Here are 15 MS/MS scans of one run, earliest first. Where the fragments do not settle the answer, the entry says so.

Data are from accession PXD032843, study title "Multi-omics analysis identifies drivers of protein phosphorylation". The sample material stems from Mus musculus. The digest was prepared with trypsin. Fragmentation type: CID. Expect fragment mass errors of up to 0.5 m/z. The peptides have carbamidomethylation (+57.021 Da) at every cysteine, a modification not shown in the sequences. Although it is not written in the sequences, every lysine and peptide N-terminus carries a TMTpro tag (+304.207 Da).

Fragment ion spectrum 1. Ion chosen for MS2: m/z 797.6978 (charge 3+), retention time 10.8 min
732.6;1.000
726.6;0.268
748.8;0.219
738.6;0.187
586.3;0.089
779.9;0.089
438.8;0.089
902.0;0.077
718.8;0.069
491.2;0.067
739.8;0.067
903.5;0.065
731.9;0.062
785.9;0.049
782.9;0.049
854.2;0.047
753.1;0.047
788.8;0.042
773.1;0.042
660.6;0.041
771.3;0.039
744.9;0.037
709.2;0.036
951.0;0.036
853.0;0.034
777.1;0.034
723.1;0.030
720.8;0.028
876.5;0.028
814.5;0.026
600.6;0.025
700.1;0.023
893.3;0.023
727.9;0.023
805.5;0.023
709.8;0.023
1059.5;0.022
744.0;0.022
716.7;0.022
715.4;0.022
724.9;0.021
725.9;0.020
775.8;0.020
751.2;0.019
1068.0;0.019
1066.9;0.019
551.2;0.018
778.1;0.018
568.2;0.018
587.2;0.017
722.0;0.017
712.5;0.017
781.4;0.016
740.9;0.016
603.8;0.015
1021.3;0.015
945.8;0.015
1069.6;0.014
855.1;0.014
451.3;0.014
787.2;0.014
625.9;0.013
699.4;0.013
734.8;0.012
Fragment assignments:
| m/z | ion |
|---|---|
| 438.8 | b6(2+) |
| 491.2 | b2 |
| 586.3 | y6 |
| 587.2 | y6+i |
| 715.4 | y7 |
| 718.8 | b11-H3PO4(2+) |
| 876.5 | b6 |
| 902.0 | y18-H3PO4(2+) |
| 951.0 | y18(2+) |
Rank 1: ADGGRDS(+79.97)RPAS(+79.97)AAEPGGSLR (confidence 90%)

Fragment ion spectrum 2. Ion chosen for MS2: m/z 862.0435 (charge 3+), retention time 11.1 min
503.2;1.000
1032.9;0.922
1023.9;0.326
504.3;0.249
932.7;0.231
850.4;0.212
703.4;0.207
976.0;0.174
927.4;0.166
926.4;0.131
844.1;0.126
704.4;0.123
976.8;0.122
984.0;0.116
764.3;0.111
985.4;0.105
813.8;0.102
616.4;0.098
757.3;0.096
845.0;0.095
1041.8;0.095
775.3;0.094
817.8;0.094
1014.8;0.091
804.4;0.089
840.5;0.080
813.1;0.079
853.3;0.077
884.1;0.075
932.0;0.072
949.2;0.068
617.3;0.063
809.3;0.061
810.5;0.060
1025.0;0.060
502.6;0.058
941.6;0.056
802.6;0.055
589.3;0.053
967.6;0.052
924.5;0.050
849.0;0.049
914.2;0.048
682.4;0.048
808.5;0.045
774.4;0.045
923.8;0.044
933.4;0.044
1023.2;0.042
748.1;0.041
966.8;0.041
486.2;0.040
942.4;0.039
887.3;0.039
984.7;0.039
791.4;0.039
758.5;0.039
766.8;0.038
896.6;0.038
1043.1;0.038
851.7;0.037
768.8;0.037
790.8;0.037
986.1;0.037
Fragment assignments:
| m/z | ion |
|---|---|
| 503.2 | y5 |
| 504.3 | y5+i |
| 589.3 | b3-H3PO4 |
| 616.4 | y6 |
| 703.4 | y7 |
| 704.4 | y7+i |
| 757.3 | b5-H3PO4 or y8-NH3 |
| 774.4 | y8 |
| 775.3 | b12(2+) |
| 813.8 | b14-H3PO4(2+) |
| 926.4 | b6 |
| 976.0 | b17-H2O(2+) |
| 984.0 | y21-H3PO4(2+) |
| 1023.9 | y21-H2O(2+) |
| 1032.9 | y21(2+) |
| 1041.8 | b18(2+) |
Rank 1: SQS(+79.97)PAASDCSSSSSSASLPSSGR (confidence 30%); alternatively SQSPAASDCSSSSS(+79.97)SASLPSSGR (confidence 10%); alternatively SQSPAASDCSSSS(+79.97)SSASLPSSGR (confidence 10%); alternatively SQSPAASDCSSSSSS(+79.97)ASLPSSGR (confidence 10%)
The peaks do not settle the modification site.

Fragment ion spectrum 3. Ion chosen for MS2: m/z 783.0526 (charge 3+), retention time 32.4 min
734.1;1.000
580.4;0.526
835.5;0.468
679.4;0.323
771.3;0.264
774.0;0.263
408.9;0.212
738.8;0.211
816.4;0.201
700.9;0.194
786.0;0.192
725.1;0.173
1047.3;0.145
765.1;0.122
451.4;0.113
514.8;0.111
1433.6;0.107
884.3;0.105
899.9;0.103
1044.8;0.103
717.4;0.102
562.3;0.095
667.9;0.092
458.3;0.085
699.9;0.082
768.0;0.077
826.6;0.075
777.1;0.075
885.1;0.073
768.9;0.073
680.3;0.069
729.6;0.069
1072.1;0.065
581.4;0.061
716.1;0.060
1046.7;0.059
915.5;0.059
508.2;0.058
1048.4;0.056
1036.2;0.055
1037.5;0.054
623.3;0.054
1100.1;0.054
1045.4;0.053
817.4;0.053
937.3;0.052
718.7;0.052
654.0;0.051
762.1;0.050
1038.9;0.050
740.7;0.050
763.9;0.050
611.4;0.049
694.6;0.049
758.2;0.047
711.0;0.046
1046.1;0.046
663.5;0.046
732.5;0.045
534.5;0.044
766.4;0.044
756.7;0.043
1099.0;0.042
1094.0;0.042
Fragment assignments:
| m/z | ion |
|---|---|
| 408.9 | y4(2+) |
| 451.4 | y1 |
| 458.3 | y5(2+) |
| 514.8 | y6(2+) |
| 562.3 | y2-H2O |
| 580.4 | y2 |
| 581.4 | y2+i |
| 611.4 | b9-H3PO4(2+) |
| 667.9 | b10-H3PO4(2+) |
| 679.4 | y3 |
| 680.3 | y3+i |
| 786.0 | b12-H3PO4(2+) |
| 816.4 | y4 |
| 817.4 | y4+i |
| 884.3 | b13(2+) |
| 899.9 | b14-H3PO4(2+) |
| 915.5 | y5 |
| 1037.5 | b7 |
| 1433.6 | b11-H3PO4 |
Rank 1: SENNSSNS(+79.97)DIVHVEK (confidence 45%); alternatively SENNS(+79.97)SNSDIVHVEK (confidence 20%); alternatively S(+79.97)ENNSSNSDIVHVEK (confidence 15%); alternatively SENNSS(+79.97)NSDIVHVEK (confidence 10%)
The peaks do not settle the modification site.

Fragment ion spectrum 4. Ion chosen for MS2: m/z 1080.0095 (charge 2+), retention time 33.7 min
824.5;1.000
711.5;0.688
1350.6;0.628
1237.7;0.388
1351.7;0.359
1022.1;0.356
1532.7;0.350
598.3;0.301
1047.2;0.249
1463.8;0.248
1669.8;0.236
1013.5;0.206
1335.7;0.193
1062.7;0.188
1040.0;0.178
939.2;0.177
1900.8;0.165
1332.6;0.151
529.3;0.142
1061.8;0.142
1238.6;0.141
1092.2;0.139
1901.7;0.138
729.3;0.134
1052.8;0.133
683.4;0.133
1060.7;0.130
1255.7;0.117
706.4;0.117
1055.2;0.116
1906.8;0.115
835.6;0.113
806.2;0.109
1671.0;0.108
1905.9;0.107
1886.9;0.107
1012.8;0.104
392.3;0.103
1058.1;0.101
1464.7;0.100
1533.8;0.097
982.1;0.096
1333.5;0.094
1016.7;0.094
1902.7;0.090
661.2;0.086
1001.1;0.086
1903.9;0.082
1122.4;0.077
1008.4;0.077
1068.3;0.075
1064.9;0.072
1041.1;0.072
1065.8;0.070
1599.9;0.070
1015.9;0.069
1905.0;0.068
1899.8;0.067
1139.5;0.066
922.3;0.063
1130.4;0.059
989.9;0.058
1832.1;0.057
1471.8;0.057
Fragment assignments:
| m/z | ion |
|---|---|
| 392.3 | b1 |
| 529.3 | b2 |
| 598.3 | b3-H3PO4 |
| 661.2 | y6 |
| 711.5 | b4-H3PO4 |
| 824.5 | y7 |
| 835.6 | y15-H3PO4(2+) |
| 922.3 | y8-NH3 |
| 1139.5 | y10 |
| 1237.7 | b9-H3PO4 |
| 1238.6 | b9-H3PO4+i |
| 1332.6 | y12-H2O |
| 1333.5 | y12-H2O+i |
| 1335.7 | b9 |
| 1350.6 | y12 |
| 1351.7 | y12+i |
| 1463.8 | y13 |
| 1464.7 | y13+i |
| 1471.8 | b11-H3PO4 |
| 1532.7 | y14-H3PO4 |
| 1533.8 | y14-H3PO4+i |
| 1599.9 | b12-H3PO4 |
| 1669.8 | y15-H3PO4 or a12 |
| 1886.9 | b15-H3PO4 |
Rank 1: SHS(+79.97)LPNSLDYAQASER (confidence 98%)

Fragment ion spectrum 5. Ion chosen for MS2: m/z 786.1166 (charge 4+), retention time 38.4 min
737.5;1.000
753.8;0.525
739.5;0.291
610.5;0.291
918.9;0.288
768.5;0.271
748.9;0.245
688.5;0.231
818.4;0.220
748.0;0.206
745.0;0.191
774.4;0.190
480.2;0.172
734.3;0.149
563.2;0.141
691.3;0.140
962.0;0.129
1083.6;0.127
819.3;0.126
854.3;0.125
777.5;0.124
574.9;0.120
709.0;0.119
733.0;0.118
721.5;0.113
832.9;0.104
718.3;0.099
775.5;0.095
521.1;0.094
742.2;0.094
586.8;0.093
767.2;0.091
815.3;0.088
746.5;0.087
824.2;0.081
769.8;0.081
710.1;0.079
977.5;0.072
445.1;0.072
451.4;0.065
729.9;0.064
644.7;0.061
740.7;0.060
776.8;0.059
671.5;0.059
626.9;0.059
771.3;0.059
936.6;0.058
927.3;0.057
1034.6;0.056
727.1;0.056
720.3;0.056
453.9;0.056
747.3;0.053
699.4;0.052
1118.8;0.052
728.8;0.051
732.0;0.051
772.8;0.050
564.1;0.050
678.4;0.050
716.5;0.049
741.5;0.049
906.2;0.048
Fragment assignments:
| m/z | ion |
|---|---|
| 563.2 | y5 |
| 564.1 | y5+i |
| 626.9 | y12(2+) |
| 691.3 | b4 |
| 721.5 | y7 |
| 739.5 | y14(2+) |
| 753.8 | b14(2+) |
| 818.4 | y8 or y16(2+) |
| 832.9 | b16(2+) |
| 854.3 | y17(2+) |
| 962.0 | y19(2+) |
| 977.5 | b7 |
Rank 1: DEAANTAGGGASEAASPQPVAS(+79.97)PSAPGFSR (confidence 60%); alternatively DEAANTAGGGASEAAS(+79.97)PQPVASPSAPGFSR (confidence 25%)
The peaks do not settle the modification site.

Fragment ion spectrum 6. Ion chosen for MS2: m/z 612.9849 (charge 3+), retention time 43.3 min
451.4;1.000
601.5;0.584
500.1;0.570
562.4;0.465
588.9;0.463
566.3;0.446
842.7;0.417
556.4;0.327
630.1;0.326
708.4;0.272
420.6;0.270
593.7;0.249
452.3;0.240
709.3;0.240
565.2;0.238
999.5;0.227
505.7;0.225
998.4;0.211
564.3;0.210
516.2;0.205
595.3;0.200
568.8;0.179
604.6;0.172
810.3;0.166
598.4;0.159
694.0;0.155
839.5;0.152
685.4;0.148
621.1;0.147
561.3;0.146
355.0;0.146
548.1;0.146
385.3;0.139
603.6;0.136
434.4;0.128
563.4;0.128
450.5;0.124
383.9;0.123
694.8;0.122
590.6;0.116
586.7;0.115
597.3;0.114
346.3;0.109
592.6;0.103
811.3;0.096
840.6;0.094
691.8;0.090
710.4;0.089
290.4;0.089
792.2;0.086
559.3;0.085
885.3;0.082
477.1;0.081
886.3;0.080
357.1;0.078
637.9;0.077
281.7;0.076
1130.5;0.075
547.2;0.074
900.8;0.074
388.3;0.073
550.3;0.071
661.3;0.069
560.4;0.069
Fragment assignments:
| m/z | ion |
|---|---|
| 290.4 | y2(2+) |
| 434.4 | b6-H2O(2+) or y1-NH3 |
| 451.4 | y1 |
| 452.3 | y1+i |
| 477.1 | y5(2+) |
| 500.1 | b7(2+) |
| 505.7 | y6(2+) |
| 516.2 | b8-H3PO4(2+) |
| 561.3 | y2-H2O |
| 565.2 | b8(2+) |
| 598.4 | a3 |
| 630.1 | b9(2+) |
| 694.0 | b10(2+) |
| 708.4 | y3 |
| 839.5 | y4 |
| 840.6 | y4+i |
| 885.3 | b6 |
| 998.4 | b7 |
Rank 1: GS(+79.97)PTTGLMEQK (confidence 65%); alternatively GSPT(+79.97)TGLMEQK (confidence 20%); alternatively GSPTT(+79.97)GLMEQK (confidence 15%)
The peaks do not settle the modification site.

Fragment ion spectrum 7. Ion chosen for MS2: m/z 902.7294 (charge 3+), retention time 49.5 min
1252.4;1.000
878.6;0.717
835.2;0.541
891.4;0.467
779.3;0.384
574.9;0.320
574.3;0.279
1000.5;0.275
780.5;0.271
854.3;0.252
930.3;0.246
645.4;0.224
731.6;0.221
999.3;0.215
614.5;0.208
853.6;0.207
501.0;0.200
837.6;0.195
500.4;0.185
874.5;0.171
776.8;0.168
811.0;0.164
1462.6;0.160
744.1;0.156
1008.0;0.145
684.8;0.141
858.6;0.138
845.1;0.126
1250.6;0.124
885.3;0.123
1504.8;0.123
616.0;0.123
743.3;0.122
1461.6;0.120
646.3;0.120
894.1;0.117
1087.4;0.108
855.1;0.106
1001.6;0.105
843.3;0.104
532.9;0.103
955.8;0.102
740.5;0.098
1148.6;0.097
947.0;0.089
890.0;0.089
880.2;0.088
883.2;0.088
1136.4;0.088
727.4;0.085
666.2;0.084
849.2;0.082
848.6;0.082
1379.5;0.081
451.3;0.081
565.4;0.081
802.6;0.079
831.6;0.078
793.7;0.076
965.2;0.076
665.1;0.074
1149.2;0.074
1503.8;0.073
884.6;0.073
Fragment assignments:
| m/z | ion |
|---|---|
| 565.4 | y11-H3PO4(2+) or y10(2+) |
| 614.5 | y11(2+) |
| 616.0 | y12-H3PO4(2+) |
| 665.1 | y12(2+) |
| 727.4 | b4 |
| 740.5 | b10(2+) |
| 779.3 | y7 |
| 837.6 | b12(2+) |
| 854.3 | y15(2+) |
| 947.0 | y16(2+) |
| 1000.5 | b6 |
| 1001.6 | b6+i |
| 1087.4 | b7 |
| 1148.6 | b18-H2O(2+) |
| 1250.6 | b8 |
Rank 1: GSDYSWSYQTPPSS(+79.97)PSTTMSR (confidence 75%); alternatively GSDYSWSYQTPPS(+79.97)SPSTTMSR (confidence 15%); alternatively GSDYSWSYQT(+79.97)PPSSPSTTMSR (confidence 5%)
The peaks do not settle the modification site.

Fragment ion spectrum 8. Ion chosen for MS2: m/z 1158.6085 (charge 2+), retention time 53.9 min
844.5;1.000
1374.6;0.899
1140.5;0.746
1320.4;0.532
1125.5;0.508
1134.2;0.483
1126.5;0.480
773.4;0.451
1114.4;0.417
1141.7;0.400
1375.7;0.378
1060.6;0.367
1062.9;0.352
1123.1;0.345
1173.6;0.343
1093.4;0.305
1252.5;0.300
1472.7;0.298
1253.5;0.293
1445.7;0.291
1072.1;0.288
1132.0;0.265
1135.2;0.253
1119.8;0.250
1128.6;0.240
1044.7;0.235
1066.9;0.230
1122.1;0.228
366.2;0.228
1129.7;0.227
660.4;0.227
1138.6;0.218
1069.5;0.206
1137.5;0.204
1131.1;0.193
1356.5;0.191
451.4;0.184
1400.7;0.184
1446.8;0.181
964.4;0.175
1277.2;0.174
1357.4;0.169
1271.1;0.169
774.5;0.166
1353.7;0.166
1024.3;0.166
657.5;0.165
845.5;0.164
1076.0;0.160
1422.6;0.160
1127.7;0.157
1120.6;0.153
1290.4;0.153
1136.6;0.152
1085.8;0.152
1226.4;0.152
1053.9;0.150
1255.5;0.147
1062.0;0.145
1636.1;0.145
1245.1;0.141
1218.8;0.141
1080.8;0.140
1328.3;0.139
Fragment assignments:
| m/z | ion |
|---|---|
| 451.4 | y1 |
| 660.4 | b3 |
| 773.4 | b4 |
| 774.5 | b4+i |
| 844.5 | b5 |
| 845.5 | b5+i |
| 964.4 | y6-H3PO4 |
| 1069.5 | b7 |
| 1353.7 | b10 |
| 1374.6 | y10-H3PO4 |
| 1445.7 | y11-H3PO4 |
| 1446.8 | y11-H3PO4+i |
| 1472.7 | y10 |
Rank 1: QNLLAPQNAVSS(+79.97)EEK (confidence 65%); alternatively QNLLAPQNAVS(+79.97)SEEK (confidence 35%)
The peaks do not settle the modification site.

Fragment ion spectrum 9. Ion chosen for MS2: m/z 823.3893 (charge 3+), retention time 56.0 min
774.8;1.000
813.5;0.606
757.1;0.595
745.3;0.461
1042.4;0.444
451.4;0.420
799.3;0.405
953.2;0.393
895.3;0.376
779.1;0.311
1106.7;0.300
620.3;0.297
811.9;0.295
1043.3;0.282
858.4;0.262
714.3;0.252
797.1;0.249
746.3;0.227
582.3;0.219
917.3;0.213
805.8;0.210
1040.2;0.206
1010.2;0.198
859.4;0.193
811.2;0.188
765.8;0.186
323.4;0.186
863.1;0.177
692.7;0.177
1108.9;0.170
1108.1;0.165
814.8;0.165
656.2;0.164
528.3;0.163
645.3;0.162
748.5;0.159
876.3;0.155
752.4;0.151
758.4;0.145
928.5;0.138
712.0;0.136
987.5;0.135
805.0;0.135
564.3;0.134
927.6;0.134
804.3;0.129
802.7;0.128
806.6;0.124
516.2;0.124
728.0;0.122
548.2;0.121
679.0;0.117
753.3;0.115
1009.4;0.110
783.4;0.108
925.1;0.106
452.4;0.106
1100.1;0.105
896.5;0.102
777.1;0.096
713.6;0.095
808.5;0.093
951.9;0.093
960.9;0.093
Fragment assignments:
| m/z | ion |
|---|---|
| 323.4 | y3(2+) |
| 451.4 | y1 |
| 452.4 | y1+i |
| 548.2 | y2 |
| 645.3 | y3 |
| 656.2 | b10(2+) or y9-H2O(2+) |
| 714.3 | y4-H3PO4 or y10(2+) |
| 895.3 | b6 or y13(2+) |
| 1009.4 | b16(2+) |
| 1042.4 | b7 |
| 1043.3 | b7+i |
Rank 1: MDAGDTFPATEESS(+79.97)PPK (confidence 75%); alternatively MDAGDTFPATEES(+79.97)SPPK (confidence 10%)
The peaks do not settle the modification site.

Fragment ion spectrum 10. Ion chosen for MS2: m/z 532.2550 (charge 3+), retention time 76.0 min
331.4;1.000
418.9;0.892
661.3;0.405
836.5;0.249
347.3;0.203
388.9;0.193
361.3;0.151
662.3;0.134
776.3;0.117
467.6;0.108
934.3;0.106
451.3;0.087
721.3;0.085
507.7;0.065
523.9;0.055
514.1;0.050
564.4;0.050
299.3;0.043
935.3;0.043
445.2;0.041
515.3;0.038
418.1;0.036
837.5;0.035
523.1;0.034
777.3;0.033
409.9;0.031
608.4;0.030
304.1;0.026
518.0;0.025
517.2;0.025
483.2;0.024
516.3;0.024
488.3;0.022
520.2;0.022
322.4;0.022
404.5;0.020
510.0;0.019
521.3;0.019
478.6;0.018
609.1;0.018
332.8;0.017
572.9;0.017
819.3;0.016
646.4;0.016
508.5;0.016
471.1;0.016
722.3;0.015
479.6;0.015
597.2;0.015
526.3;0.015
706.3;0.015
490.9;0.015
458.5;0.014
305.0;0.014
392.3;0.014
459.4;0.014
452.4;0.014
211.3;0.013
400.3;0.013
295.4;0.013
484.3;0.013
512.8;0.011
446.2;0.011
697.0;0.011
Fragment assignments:
| m/z | ion |
|---|---|
| 304.1 | y2 |
| 331.4 | y5(2+) |
| 361.3 | b4-H3PO4(2+) |
| 388.9 | y6(2+) |
| 418.9 | b5-H3PO4(2+) |
| 445.2 | y7(2+) |
| 451.3 | y3 |
| 452.4 | y3+i |
| 467.6 | b5(2+) or b6-H3PO4(2+) |
| 523.9 | b7-H3PO4(2+) |
| 608.4 | b3-H3PO4 |
| 661.3 | y5 |
| 662.3 | y5+i |
| 721.3 | b4-H3PO4 |
| 722.3 | b4-H3PO4+i |
| 776.3 | y6 |
| 777.3 | y6+i |
| 934.3 | b5 |
| 935.3 | b5+i |
Rank 1: SFS(+79.97)LDPLM(+15.99)ER (confidence 60%); alternatively S(+79.97)FSLDPLM(+15.99)ER (confidence 40%)
The peaks do not settle the modification site.

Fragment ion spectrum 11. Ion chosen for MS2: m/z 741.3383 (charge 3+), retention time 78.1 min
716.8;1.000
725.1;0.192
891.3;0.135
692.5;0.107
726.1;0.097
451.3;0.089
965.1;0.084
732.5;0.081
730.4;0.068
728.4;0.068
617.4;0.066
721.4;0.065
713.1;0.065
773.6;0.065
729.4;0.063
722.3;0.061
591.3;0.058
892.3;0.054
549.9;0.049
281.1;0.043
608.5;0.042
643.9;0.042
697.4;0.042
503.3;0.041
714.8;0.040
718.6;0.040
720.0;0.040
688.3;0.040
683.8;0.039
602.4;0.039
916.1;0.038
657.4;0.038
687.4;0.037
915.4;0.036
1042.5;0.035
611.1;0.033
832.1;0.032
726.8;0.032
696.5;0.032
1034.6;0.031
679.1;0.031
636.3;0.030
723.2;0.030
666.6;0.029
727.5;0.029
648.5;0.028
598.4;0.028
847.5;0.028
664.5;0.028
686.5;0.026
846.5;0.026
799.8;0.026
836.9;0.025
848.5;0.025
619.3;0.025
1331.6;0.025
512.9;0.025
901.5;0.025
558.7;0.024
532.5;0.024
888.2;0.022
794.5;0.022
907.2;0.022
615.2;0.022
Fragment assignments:
| m/z | ion |
|---|---|
| 451.3 | b6(2+) |
| 602.4 | b9(2+) |
| 617.4 | b10-H3PO4(2+) |
| 636.3 | y5 |
| 794.5 | y7 |
| 891.3 | y8 |
| 892.3 | y8+i |
| 901.5 | b6 |
| 965.1 | b16(2+) |
| 1331.6 | b10 |
Rank 1: STGS(+79.97)PSSQSQPGTGWVQF (confidence 60%); alternatively S(+79.97)TGSPSSQSQPGTGWVQF (confidence 15%); alternatively STGSPS(+79.97)SQSQPGTGWVQF (confidence 5%)
The peaks do not settle the modification site.

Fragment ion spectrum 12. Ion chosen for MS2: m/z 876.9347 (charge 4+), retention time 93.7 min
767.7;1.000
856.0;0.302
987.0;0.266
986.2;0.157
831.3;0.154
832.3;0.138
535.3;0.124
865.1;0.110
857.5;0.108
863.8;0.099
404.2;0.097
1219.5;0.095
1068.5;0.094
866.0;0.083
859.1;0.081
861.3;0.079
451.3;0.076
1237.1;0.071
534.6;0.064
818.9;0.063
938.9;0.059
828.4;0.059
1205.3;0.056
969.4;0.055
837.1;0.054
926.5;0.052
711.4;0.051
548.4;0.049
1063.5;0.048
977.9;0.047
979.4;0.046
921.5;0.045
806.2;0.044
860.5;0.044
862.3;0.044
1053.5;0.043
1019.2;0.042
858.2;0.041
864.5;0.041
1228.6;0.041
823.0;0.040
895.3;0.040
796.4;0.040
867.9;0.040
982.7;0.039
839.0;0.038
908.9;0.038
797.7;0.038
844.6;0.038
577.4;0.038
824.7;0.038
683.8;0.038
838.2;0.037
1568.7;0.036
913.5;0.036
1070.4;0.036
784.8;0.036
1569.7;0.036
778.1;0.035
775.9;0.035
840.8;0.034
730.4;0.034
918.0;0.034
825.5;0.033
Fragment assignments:
| m/z | ion |
|---|---|
| 404.2 | b1 |
| 451.3 | y1 |
| 711.4 | y3 |
| 767.7 | y11(2+) |
| 831.3 | y12(2+) |
| 938.9 | y14(2+) |
| 982.7 | y15(2+) |
| 986.2 | b17-H3PO4(2+) or b16(2+) |
| 1068.5 | y6 |
| 1219.5 | b21(2+) |
Rank 1: VPT(+79.97)PSSVTSAETSSQQPGPDVPM(+15.99)LEMK (confidence 35%); alternatively VPTPSS(+79.97)VTSAETSSQQPGPDVPM(+15.99)LEMK (confidence 15%); alternatively VPTPS(+79.97)SVTSAETSSQQPGPDVPM(+15.99)LEMK (confidence 15%); alternatively VPTPSSVTSAETS(+79.97)SQQPGPDVPM(+15.99)LEMK (confidence 5%)
The peaks do not settle the modification site.

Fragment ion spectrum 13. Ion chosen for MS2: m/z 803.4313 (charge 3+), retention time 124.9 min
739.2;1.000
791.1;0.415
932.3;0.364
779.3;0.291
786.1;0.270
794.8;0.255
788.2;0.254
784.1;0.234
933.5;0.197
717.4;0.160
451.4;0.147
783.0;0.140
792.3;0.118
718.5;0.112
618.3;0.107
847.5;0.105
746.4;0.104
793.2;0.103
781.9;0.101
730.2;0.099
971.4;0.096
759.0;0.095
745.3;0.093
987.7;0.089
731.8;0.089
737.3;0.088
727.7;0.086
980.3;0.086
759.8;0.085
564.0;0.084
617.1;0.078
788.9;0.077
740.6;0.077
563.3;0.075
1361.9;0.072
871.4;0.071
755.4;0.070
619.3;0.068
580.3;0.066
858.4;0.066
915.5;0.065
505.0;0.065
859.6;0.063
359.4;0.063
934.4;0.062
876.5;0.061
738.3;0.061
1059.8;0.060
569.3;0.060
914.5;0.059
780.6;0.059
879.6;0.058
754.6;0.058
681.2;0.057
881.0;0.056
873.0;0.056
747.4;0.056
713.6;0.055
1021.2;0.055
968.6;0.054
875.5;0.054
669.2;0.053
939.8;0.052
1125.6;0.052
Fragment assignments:
| m/z | ion |
|---|---|
| 563.3 | y10(2+) |
| 617.1 | y5 |
| 618.3 | b3 |
| 717.4 | b4 |
| 730.2 | y13-NH3(2+) or y13-H2O(2+) |
| 739.2 | y13(2+) |
| 745.3 | y6 |
| 847.5 | b14-H3PO4(2+) |
| 858.4 | y7 |
| 914.5 | b6-H2O |
| 932.3 | b6 |
| 933.5 | b6+i |
| 939.8 | b15(2+) |
| 971.4 | y8 |
| 987.7 | y18(2+) or b16-H2O(2+) |
| 1125.6 | y10 |
Rank 1: EALVSQPSS(+79.97)PGLLQSLLER (confidence 85%); alternatively EALVSQPS(+79.97)SPGLLQSLLER (confidence 15%)
The peaks do not settle the modification site.

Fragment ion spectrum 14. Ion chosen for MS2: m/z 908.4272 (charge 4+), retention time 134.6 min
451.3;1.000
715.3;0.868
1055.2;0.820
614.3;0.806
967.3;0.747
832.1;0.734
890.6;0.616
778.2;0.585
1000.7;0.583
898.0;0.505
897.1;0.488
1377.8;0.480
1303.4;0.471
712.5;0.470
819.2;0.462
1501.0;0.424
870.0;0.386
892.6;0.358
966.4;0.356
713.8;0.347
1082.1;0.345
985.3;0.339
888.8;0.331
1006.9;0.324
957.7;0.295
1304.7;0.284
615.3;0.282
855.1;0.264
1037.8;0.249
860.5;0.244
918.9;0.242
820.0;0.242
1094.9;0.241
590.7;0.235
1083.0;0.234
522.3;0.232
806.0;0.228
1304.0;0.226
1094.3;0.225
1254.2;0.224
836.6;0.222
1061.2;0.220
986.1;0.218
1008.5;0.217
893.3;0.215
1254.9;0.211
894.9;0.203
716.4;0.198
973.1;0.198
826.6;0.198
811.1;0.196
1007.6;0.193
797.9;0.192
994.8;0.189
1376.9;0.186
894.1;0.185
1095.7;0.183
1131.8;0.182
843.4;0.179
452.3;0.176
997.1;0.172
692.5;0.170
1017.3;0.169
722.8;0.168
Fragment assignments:
| m/z | ion |
|---|---|
| 451.3 | y1 |
| 452.3 | y1+i |
| 590.7 | b8(2+) |
| 614.3 | y2 |
| 615.3 | y2+i |
| 712.5 | b10(2+) |
| 715.3 | y3 |
| 716.4 | y3+i |
| 778.2 | b11(2+) |
| 860.5 | y4-H2O |
| 966.4 | b14(2+) |
| 1017.3 | b15(2+) |
| 1131.8 | b17(2+) |
| 1254.2 | b19(2+) |
| 1303.4 | b20(2+) |
| 1376.9 | b21(2+) |
Rank 1: HSS(+79.97)ADNLANEMTYITETEDVFYTYK (confidence 35%); alternatively HS(+79.97)SADNLANEMTYITETEDVFYTYK (confidence 35%); alternatively HSSADNLANEMTYIT(+79.97)ETEDVFYTYK (confidence 10%); alternatively HSSADNLANEMTYITET(+79.97)EDVFYTYK (confidence 10%)
The peaks do not settle the modification site.

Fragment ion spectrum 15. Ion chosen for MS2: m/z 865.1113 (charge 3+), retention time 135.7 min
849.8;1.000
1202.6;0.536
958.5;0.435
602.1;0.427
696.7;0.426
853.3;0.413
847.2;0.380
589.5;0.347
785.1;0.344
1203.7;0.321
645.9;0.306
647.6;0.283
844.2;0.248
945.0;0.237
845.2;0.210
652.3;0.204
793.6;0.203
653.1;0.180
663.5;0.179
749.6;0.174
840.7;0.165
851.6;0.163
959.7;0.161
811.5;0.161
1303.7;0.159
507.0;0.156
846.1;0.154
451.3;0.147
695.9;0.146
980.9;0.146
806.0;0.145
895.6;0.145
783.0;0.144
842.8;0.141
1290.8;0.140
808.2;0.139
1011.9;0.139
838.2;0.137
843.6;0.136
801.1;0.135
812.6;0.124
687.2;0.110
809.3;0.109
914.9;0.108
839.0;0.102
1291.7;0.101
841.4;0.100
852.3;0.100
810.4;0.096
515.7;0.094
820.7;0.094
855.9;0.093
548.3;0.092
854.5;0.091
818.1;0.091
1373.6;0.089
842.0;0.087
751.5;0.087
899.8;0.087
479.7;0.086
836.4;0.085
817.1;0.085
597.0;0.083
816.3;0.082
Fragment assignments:
| m/z | ion |
|---|---|
| 589.5 | b8(2+) |
| 602.1 | y11(2+) |
| 645.9 | b9(2+) |
| 647.6 | b10-H3PO4(2+) |
| 652.3 | y12(2+) |
| 663.5 | b4 |
| 695.9 | b11-H3PO4(2+) |
| 696.7 | b10(2+) |
| 818.1 | b13-H3PO4(2+) |
| 958.5 | y9 |
| 1202.6 | y11 |
| 1203.7 | y11+i |
| 1290.8 | b9 |
| 1291.7 | b9+i |
| 1303.7 | y12 |
Rank 1: SASLSS(+79.97)LFITPFPSPNSSLTR (confidence 35%); alternatively SASLS(+79.97)SLFITPFPSPNSSLTR (confidence 30%); alternatively SAS(+79.97)LSSLFITPFPSPNSSLTR (confidence 15%); alternatively S(+79.97)ASLSSLFITPFPSPNSSLTR (confidence 10%)
The peaks do not settle the modification site.